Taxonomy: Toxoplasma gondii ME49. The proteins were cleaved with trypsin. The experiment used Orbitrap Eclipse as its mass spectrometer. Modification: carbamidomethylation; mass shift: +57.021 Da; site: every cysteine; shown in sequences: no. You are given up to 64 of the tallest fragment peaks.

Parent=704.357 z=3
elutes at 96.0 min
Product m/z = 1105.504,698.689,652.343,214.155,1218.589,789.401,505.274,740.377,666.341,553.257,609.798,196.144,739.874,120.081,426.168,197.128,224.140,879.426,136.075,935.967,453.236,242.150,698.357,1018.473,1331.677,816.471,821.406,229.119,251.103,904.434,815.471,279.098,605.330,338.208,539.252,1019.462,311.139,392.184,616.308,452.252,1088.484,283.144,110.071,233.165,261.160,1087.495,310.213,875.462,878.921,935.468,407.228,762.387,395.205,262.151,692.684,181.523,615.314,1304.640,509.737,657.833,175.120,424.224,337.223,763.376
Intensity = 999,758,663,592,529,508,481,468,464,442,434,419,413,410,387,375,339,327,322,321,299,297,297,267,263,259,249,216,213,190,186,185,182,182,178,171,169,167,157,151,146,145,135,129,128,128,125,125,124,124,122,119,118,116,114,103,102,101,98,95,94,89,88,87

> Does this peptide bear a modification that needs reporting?
No, none to report.

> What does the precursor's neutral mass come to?
The m/z less the proton mass (1.00728), all multiplied by 3, is 2110.049 Da.

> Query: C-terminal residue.
R, arginine.

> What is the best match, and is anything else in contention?
QLIDYFLLSNDHFGSVSR
Probability correct: 99%

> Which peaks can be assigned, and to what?
175.120 (y1), 262.151 (y2), 505.274 (y5), 652.343 (y6), 789.401 (y7), 395.205 (y7^2), 904.434 (y8), 1018.473 (y9), 509.737 (y9^2), 1105.504 (y10), 553.257 (y10^2), 1218.589 (y11), 609.798 (y11^2), 1331.677 (y12), 666.341 (y12^2), 739.874 (y13^2), 821.406 (y14^2), 878.921 (y15^2), 935.468 (y16^2), 242.150 (b2), 1087.495 (y10-H2O), 1088.484 (y10-NH3), 657.833 (y12-NH3^2), 224.140 (b2-H2O), 337.223 (b3-H2O), 338.208 (b3-NH3), 452.252 (b4-H2O), 453.236 (b4-NH3), 615.314 (b5-H2O), 762.387 (b6-H2O), 875.462 (b7-H2O), 214.155 (a2), 698.357 (precursor-H2O^3), 698.689 (precursor-NH3^3), 229.119 (internal ID), 233.165 (internal FL-CO), 251.103 (internal DY-CO), 261.160 (internal FL), 279.098 (internal DY), 283.144 (internal YF-CO), 311.139 (internal YF), 392.184 (internal IDY), 424.224 (internal YFL), 426.168 (internal DYF), 539.252 (internal IDYF), 110.071 (immonium H), 120.081 (immonium F), 136.075 (immonium Y), 740.377 (y13^2 13C)

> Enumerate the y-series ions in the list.
y1, y2, y5, y6, y7, y8, y9, y10, y11, y12, y13, y14, y15 and y16.

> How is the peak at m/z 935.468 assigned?
The peak at m/z 935.468 comes from y16^2, that is, the last 16 residues (IDYFLLSNDHFGSVSR), charge 2+.

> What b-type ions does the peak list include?
b2.